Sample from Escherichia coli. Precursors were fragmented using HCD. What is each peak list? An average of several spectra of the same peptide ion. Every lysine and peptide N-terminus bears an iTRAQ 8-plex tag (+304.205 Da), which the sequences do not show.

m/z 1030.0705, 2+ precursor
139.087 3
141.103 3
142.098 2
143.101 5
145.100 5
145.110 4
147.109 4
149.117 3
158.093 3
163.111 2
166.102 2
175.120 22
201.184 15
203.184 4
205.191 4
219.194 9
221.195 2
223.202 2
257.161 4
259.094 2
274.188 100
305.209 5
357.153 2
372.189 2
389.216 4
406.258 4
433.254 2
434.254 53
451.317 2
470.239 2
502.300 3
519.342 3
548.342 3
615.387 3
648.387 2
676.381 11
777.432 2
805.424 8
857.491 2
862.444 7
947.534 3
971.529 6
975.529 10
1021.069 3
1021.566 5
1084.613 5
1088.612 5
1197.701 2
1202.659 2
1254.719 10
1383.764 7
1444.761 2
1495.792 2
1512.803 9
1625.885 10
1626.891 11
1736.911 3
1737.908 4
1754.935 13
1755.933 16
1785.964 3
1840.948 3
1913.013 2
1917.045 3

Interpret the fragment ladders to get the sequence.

A precursor at m/z 1030.0705 with charge 2+ means a neutral mass of 2058.126 Da.

With water plus a proton (19.018) as the starting point, the y ladder from the C-terminus reads:
y1 175.120: +156.102 = R
y2 274.188: +99.068 = V
y3 389.216: +115.028 = D
y4 502.300: +113.084 = L/I
y5 615.387: +113.087 = L/I
y7 857.491: +242.104 = possibly N + Q
y8 971.529: +114.038 = N
y9 1084.613: +113.084 = L/I
y10 1197.701: +113.088 = L/I
y11 1254.719: +57.018 = G
y12 1383.764: +129.045 = E
y13 1512.803: +129.039 = E
y14 1625.885: +113.082 = L/I
Remaining mass between the last y ion and MH+: 433.25 = E with the terminal +304.21

b series from the N-terminal end, starting value H+ (1.007):
b1 434.254: +433.247 = E with the terminal +304.21
b3 676.381: +242.127 = possibly E + L/I
b4 805.424: +129.043 = E
b5 862.444: +57.020 = G
b6 975.529: +113.085 = L/I
b7 1088.612: +113.083 = L/I
b8 1202.659: +114.047 = N
b10 1444.761: +242.102 = possibly N + Q
b ion 1785.964: +341.203 = a stretch that the mass alone does not identify
The gap from the last b ion to the whole peptide (MH+, less water) is 255.16, which corresponds to possibly R + V

The steps fix ELEEGLLN<gap 242.102>LLDVR, where a mass stands for residues that they leave open. Mass does not tell L from I, so L stands for either.

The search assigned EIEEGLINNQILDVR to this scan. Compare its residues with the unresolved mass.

242.102 Da is NQ, whose residues add up to 242.102.
Its calculated mass is 2058.126 Da, and the precursor gives 2058.126.

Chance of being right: 0.99
Peak annotations:
  274.188 y2
  434.254 b1
  175.120 y1
  676.381 b3
  1626.891 y14 isotope
  1625.885 y14
  975.529 b6
  1254.719 y11
  1512.803 y13
  805.424 b4
  862.444 b5
  1383.764 y12
  971.529 y8
  1021.566 parent-NH3 2+
  1088.612 b7
  1084.613 y9
  305.209 intact tag
  406.258 a1
  389.216 y3
  257.161 y2-NH3
  519.342 a2
  947.534 a6
  1785.964 b13
  158.093 y1-NH3
  502.300 y4
  1021.069 parent-H2O 2+
  615.387 y5
  357.153 int NNQ
  1444.761 b10
  259.094 int EE
  857.491 y7
  648.387 a3
  1197.701 y10
  1202.659 b8
  777.432 a4
  1495.792 y13-NH3
  470.239 int INNQ
  372.189 y3-NH3